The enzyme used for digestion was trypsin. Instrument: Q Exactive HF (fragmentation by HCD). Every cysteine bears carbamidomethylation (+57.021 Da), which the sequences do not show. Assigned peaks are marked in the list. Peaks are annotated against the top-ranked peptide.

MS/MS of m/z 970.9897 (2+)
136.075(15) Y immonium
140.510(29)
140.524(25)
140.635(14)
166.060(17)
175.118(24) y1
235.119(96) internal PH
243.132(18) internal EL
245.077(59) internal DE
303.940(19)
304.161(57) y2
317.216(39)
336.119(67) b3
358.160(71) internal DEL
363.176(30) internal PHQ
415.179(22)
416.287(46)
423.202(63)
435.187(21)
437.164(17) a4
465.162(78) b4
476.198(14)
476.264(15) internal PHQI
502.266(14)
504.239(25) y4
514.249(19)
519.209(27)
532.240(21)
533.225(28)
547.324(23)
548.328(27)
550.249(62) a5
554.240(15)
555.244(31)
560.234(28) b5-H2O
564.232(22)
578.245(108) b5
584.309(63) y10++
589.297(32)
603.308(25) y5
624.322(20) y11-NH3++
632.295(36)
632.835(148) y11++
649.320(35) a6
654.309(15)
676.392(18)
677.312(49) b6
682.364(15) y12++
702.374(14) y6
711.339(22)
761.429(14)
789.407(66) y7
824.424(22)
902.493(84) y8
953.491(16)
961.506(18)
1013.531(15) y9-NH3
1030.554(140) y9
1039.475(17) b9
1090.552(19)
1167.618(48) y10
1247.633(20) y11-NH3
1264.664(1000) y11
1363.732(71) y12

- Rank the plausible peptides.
  GYDELVPHQISVVAEER [confident]

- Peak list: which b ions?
  b3, b4, b5, b6 and b9.